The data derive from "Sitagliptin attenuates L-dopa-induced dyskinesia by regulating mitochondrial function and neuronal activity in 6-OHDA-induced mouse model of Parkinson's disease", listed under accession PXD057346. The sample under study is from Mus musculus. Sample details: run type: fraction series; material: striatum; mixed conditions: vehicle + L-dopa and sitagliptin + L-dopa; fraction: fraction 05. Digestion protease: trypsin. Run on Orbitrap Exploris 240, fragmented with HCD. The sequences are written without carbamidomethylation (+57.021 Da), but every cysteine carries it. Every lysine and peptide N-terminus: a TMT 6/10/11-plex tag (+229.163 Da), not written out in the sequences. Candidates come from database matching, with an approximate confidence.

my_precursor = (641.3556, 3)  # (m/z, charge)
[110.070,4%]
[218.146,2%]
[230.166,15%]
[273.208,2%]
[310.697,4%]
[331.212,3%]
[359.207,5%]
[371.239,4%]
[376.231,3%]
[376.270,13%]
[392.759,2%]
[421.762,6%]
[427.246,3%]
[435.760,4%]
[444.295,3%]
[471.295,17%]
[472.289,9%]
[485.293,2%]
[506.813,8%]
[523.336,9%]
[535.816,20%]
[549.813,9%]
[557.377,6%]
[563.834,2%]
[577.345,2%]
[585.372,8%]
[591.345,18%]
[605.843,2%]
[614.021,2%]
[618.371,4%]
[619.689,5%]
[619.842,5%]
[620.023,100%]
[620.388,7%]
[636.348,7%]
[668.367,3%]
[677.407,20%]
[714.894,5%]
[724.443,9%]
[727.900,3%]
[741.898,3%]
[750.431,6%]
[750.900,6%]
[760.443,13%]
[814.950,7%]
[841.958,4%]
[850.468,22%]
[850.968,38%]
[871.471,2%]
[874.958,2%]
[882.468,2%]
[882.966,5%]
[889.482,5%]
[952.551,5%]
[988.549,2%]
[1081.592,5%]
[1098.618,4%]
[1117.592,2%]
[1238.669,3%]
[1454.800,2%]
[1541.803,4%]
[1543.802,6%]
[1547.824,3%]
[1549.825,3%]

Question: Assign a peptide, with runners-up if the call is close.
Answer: {"ELIREVEM(ox)GPFK": "99%"}

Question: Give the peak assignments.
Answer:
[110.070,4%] [?]
[218.146,2%] [?]
[230.166,15%] [whole tag]
[273.208,2%] [?]
[310.697,4%] [y3^2]
[331.212,3%] [a1]
[359.207,5%] [b1]
[371.239,4%] [b4^2]
[376.231,3%] [?]
[376.270,13%] [y1]
[392.759,2%] [?]
[421.762,6%] [?]
[427.246,3%] [b5-NH3^2]
[435.760,4%] [b5^2]
[444.295,3%] [a2]
[471.295,17%] [?]
[472.289,9%] [b2]
[485.293,2%] [b6^2]
[506.813,8%] [?]
[523.336,9%] [y2]
[535.816,20%] [?]
[549.813,9%] [b7^2]
[557.377,6%] [a3]
[563.834,2%] [?]
[577.345,2%] [?]
[585.372,8%] [b3]
[591.345,18%] [?]
[605.843,2%] [?]
[614.021,2%] [?]
[618.371,4%] [?]
[619.689,5%] [?]
[619.842,5%] [?]
[620.023,100%] [prec-CH4SO^3]
[620.388,7%] [y3]
[636.348,7%] [?]
[668.367,3%] [?]
[677.407,20%] [y4]
[714.894,5%] [?]
[724.443,9%] [b4-NH3]
[727.900,3%] [?]
[741.898,3%] [?]
[750.431,6%] [?]
[750.900,6%] [?]
[760.443,13%] [y5-CH4SO]
[814.950,7%] [?]
[841.958,4%] [?]
[850.468,22%] [?]
[850.968,38%] [?]
[871.471,2%] [?]
[874.958,2%] [?]
[882.468,2%] [?]
[882.966,5%] [?]
[889.482,5%] [y6-CH4SO]
[952.551,5%] [b6-NH3]
[988.549,2%] [y7-CH4SO]
[1081.592,5%] [b7-NH3]
[1098.618,4%] [b7]
[1117.592,2%] [y8-CH4SO]
[1238.669,3%] [b9-CH4SO]
[1454.800,2%] [?]
[1541.803,4%] [?]
[1543.802,6%] [?]
[1547.824,3%] [?]
[1549.825,3%] [?]